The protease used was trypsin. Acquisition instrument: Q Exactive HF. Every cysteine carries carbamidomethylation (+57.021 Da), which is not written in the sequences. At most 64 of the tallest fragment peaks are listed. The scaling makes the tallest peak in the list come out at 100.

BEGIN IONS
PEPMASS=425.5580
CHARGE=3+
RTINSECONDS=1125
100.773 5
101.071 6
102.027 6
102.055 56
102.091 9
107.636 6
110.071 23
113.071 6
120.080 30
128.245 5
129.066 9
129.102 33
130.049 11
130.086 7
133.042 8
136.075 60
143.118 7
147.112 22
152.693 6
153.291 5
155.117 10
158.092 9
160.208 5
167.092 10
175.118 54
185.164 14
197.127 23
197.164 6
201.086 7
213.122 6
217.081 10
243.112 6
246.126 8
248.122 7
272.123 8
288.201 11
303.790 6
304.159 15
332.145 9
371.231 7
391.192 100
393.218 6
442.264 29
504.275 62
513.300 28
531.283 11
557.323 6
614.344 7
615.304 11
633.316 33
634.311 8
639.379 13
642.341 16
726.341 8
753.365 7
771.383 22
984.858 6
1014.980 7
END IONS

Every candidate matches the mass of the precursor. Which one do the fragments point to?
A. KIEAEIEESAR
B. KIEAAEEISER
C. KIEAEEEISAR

B, KIEAAEEISER. Matched fragment ions of the b and y series: 3 for A, 10 for B and 3 for C.

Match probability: 0.99
Marked peaks:
- y1 +R, 175.12
- y2 +E, 304.16
- y3 +S, 391.19
- y4 +I, 504.28
- y5 +E, 633.32
- b3 +KIE, 371.23
- b4 +A, 442.26
- b5 +A, 513.30
- b6 +E, 642.34
- b7 +E, 771.38
- y1-NH3, 158.09
- y5-H2O, 615.30
- b4-NH3²⁺, 213.12
- a6, 614.34
- internal-EA, 201.09
- internal-SE, 217.08
- internal-EAA, 272.12
- imm. E, 102.06